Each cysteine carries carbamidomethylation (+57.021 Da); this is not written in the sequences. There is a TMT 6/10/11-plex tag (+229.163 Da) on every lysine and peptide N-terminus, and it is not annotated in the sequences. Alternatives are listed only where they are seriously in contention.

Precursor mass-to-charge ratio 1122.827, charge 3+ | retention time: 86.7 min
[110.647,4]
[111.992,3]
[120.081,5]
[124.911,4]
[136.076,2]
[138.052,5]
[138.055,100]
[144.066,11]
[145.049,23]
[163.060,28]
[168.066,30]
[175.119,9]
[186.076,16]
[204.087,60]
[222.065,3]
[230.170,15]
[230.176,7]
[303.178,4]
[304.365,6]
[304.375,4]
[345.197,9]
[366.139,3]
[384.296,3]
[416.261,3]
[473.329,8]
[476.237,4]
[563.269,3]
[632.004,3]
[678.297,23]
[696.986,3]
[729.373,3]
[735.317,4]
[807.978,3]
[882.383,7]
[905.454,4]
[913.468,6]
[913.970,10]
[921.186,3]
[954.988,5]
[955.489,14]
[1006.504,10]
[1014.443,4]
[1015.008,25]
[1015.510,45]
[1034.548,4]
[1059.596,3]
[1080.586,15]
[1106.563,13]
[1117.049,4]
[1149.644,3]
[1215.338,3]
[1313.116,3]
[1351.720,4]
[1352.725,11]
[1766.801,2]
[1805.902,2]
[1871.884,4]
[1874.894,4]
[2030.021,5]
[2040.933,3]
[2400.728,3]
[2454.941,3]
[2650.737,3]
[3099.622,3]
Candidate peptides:
- DMSDGFISN(+1540.53)LTIQR 90%
Calculated mass: 3365.4528 Da
Matched intensity: 62%
Backbone bonds with an ion: 9 of 13
Source protein: Prolyl 4-hydroxylase subunit alpha-1 (P4HA1, P13674)
Organism: Homo sapiens
Neutral mass: 3365.459 Da
Peak identities: HexNAc fragment oxonium = 138.06; HexNAc oxonium = 204.09; Y1^2 13C = 1015.51; HexNAc-2H2O oxonium = 168.07; Y1^2 = 1015.01; b4 = 678.30; HexNAc-H2O oxonium = 186.08; intact tag = 230.17; HexNAc fragment oxonium = 144.07; Y0^2 13C = 913.97; y1 = 175.12; b1 = 345.20; b6 = 882.38; Y0^2 = 913.47; immonium F = 120.08; b2 = 476.24; b5 = 735.32; y2 = 303.18; y3 = 416.26; b3 = 563.27; HexHexNAc oxonium = 366.14

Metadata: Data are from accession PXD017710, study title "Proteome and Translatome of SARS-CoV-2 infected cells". The sample analysed here came from Homo sapiens. The sample: run type: fraction series; material: cells; fraction: 4. Digestion: trypsin. Setup: Q Exactive HF, HCD.